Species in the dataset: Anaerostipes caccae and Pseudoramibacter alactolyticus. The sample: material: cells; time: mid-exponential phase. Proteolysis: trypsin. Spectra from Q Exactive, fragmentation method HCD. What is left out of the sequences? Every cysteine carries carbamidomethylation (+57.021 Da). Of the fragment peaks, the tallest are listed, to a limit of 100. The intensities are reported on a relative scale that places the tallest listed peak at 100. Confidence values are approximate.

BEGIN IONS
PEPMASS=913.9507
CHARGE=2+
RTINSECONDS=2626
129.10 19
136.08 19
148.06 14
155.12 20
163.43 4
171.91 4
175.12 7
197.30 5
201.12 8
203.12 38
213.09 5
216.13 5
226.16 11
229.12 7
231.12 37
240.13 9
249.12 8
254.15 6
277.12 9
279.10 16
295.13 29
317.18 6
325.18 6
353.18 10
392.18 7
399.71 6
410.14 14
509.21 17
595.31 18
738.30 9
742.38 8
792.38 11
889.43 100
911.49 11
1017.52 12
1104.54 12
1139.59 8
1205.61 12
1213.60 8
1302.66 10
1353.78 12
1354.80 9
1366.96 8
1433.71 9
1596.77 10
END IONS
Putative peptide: VMYDLTSKPPGTIEFE
P(correct): 0.99
Modifications: none | Elemental formula: C83H127N17O27S | Share of listed intensity explained: 70% | Backbone bonds with an ion: 10 of 15 | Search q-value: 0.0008 | Source protein: GMP synthase [glutamine-hydrolyzing] (guaA, E6MDI1) | Neutral mass: 1825.887 Da
Explained peaks: 136.08 -> imm Y; 148.06 -> y1; 201.12 -> int DL-CO; 203.12 -> a2; 216.13 -> int SK; 226.16 -> int KP; 229.12 -> int DL; 231.12 -> b2; 277.12 -> y2-H2O; 279.10 -> int YD; 295.13 -> y2; 317.18 -> int TSK; 353.18 -> int PPGT; 392.18 -> int YDL; 410.14 -> int MYD; 509.21 -> b4; 595.31 -> int PPGTIE; 792.38 -> y7; 889.43 -> y8; 1017.52 -> y9; 1104.54 -> y10; 1205.61 -> y11; 1433.71 -> y13; 1596.77 -> y14